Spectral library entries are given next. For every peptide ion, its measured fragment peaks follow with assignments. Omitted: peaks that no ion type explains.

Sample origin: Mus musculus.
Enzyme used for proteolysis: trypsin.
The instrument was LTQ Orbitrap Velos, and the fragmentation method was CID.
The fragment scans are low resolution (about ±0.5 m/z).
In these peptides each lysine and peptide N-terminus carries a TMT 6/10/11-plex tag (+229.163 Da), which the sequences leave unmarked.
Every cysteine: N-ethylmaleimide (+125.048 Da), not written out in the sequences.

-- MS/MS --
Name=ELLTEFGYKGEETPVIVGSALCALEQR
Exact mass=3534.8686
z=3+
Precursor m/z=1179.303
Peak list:
1076.76 : 1000 (b15++) | 1133.27 : 821 (b16++) | 978.71 : 805 (b13++) | 1580.70 : 701 (y14) | 928.18 : 612 (b12++) |
1581.75 : 583 (y14 isotope) | 1361.45 : 508 (y22++) | 1271.59 : 466 (y11) | 1476.70 : 434 (y24++) | 1681.78 : 376 (y15) |
1589.84 : 330 (y26++) | 1272.59 : 299 (y11 isotope) | 1617.71 : 281 (b25++) | 1384.63 : 273 (y12) | 863.66 : 270 (b11++) |
1533.09 : 270 (y25++) | 1682.84 : 227 (y15 isotope) | 472.39 : 214 (b2) | 815.48 : 200 (b5) | 969.57 : 197 (b13-H2O++) |
1115.32 : 182 (y9) | 1385.61 : 179 (y12 isotope) | 1172.60 : 161 (y10) | 1281.37 : 160 (b20-H2O++) | 957.52 : 144 (y7) |
770.32 : 142 (b9++) | 1211.39 : 135 (b18++) | 1552.99 : 134 (b24++) | 585.46 : 133 (b3) | 1496.60 : 128 (b23++) |
816.55 : 123 (b5 isotope) | 1288.10 : 115 (y21++) | 1155.55 : 110 (y10-NH3) | 1067.67 : 104 (b15-H2O++) | 1347.22 : 95 (b21++) |
1116.51 : 86 (y9 isotope) | 1539.84 : 85 (b9) | 962.40 : 84 (b6)
Certainty: 0.99

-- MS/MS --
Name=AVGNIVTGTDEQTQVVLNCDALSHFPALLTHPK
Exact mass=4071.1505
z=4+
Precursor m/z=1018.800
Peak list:
1165.76 : 1000 (y18++) | 1059.65 : 680 (y16++) | 783.45 : 598 (b6) | 473.35 : 400 (y2) | 1215.34 : 297 (y19++) |
884.55 : 253 (b7) | 990.69 : 235 (y7-H2O) | 684.35 : 227 (b5) | 972.72 : 209 (y23+++) | 1279.43 : 197 (y20++) |
1286.66 : 195 (b11) | 1035.22 : 191 (b18++) | 1414.69 : 187 (b12) | 1105.75 : 182 (y8)
Certainty: 0.99

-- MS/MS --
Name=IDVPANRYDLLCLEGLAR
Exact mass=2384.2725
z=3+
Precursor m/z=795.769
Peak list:
964.83 : 1000 (y16++) | 637.58 : 907 (b9++) | 458.26 : 380 (b2) | 985.78 : 344 (b14++) | 1014.29 : 323 (b15++) |
1112.55 : 309 (y9) | 1022.31 : 212 (y17++) | 1070.94 : 167 (b16++) | 1106.38 : 160 (b17++) | 915.34 : 155 (y15++) |
557.32 : 139 (b3) | 416.28 : 126 (y4) | 956.00 : 107 (y16-NH3++ or y16-H2O++) | 886.39 : 98 (y7) | 459.29 : 88 (b2 isotope) |
498.36 : 82 (b7++) | 999.54 : 76 (y8) | 750.56 : 59 (b11++) | 558.34 : 58 (b3 isotope) | 921.03 : 51 (b13++) |
887.50 : 50 (y7 isotope) | 1390.62 : 46 (y11) | 1000.55 : 44 (y8 isotope) | 658.45 : 44 (y6) | 343.25 : 43 (b1) |
839.54 : 38 (b6) | 1227.59 : 38 (y10)
Certainty: 0.99

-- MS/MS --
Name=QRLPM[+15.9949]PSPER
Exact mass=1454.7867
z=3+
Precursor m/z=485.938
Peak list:
641.42 : 1000 (b9++) | 609.41 : 795 (b3-H2O) | 480.00 : 426 (prec-H2O+++) | 585.30 : 257 (y5) | 175.09 : 184 (y1)
Certainty: 0.99